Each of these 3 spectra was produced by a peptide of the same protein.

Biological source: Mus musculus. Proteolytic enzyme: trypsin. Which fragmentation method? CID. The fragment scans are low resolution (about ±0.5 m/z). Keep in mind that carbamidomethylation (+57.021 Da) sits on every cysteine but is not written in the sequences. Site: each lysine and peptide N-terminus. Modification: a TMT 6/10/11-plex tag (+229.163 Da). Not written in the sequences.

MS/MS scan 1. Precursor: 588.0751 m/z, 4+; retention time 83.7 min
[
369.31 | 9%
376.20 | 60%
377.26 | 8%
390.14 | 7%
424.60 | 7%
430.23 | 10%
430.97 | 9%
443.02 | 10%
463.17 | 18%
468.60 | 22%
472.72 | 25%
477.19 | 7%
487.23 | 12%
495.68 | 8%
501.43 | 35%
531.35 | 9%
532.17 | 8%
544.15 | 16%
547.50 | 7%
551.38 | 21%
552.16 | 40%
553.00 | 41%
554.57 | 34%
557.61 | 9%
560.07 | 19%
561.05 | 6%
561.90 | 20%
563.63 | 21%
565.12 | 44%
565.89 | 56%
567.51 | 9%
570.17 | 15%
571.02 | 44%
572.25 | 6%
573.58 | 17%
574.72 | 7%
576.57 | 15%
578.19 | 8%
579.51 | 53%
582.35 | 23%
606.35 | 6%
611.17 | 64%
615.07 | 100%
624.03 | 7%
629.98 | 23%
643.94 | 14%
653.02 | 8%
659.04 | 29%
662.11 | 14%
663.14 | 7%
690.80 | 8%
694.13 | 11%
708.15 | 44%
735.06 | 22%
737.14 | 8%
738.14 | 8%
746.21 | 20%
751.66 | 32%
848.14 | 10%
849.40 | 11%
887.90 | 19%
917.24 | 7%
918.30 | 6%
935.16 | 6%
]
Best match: TMSLWSWVNRPGELSK
Match confidence: confident, 99%
Lower-ranked matches: none
Identified fragments:
- y(1) +K, 376.20
- y(2) +S, 463.17
- y(3) +L, 576.57
- y(8)++, 565.12
- y(9)++ +V, 615.07
- y(10)++ +W, 708.15
- y(11)++ +S, 751.66
- y(11)+++, 501.43
- b(8)++, 611.17
- b(10)++ +NR, 746.21
- b(3)-H2O, 531.35
- y(1) iso1, 377.26

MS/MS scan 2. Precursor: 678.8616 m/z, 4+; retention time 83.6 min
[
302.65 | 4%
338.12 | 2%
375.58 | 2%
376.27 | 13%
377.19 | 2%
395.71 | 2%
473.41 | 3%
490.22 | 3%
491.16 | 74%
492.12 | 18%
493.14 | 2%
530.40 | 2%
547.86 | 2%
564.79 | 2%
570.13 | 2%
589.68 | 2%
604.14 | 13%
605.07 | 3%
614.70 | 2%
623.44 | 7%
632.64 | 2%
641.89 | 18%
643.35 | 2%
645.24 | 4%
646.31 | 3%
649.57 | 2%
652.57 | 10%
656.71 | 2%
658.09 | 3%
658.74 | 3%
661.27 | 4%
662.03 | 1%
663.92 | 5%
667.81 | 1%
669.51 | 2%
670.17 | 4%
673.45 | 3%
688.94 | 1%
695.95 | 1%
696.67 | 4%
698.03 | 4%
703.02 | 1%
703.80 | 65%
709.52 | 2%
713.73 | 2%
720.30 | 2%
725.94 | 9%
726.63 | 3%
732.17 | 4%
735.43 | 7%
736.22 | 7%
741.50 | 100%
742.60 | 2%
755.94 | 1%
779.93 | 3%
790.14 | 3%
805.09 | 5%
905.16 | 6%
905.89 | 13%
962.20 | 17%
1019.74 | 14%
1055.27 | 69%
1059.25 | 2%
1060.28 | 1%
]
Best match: QDNTEELWLLHSNIDAIDK
Match confidence: confident, 99%
Lower-ranked matches: none
Identified fragments:
- y(1) +K, 376.27
- y(2) +D, 491.16
- y(3) +I, 604.14
- y(3)++, 302.65
- b(11)++, 805.09
- b(13)++ +SN, 905.89
- b(14)++ +I, 962.20
- b(15)++ +D, 1019.74
- b(16)++ +A, 1055.27
- y(17)-H2O+++ or b(17)+++, 741.50
- y(1) iso1, 377.19
- y(2) iso1, 492.12
- y(3) iso1, 605.07

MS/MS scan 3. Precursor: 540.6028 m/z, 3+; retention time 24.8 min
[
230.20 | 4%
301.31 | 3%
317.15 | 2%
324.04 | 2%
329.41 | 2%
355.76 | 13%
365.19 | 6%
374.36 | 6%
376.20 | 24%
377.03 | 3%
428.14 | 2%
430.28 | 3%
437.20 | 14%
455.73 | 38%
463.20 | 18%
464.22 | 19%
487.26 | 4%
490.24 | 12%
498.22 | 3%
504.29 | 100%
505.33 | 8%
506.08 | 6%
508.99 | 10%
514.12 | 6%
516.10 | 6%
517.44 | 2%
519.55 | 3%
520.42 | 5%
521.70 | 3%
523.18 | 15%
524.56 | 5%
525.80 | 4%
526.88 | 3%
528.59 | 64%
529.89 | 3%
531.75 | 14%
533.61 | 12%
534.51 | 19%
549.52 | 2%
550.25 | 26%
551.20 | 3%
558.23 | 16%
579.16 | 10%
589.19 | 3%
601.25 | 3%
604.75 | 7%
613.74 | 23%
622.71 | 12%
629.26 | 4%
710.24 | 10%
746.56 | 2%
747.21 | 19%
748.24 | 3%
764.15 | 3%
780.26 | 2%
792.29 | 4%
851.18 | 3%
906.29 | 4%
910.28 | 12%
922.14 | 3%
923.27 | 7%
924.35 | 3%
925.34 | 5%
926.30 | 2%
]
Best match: CAQSAYCSSK
Match confidence: confident, 99%
Lower-ranked matches: none
Identified fragments:
- y(1) +K, 376.20
- y(2) +S, 463.20
- y(3) +S, 550.25
- y(4) +C, 710.24
- y(4)++, 355.76
- y(5)++ +Y, 437.20
- b(3) +CAQ, 589.19
- b(5) +SA, 747.21
- b(6) +Y, 910.28
- b(6)++, 455.73
- b(8)++ +CS, 579.16
- b(9)++ +S, 622.71
- b(9)-H2O++, 613.74
- parent-H2O+++, 534.51
- y(1) iso1, 377.03
- y(3) iso1, 551.20
- b(5) iso1, 748.24

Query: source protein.
Myotubularin-related protein 9 (Mtmr9, Q9Z2D0).

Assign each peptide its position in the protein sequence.
QDNTEELWLLHSNIDAIDK (42-60), CAQSAYCSSK (380-389), TMSLWSWVNRPGELSK (454-469).

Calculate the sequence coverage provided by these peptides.
Sequence coverage: 45/545 residues, 8%.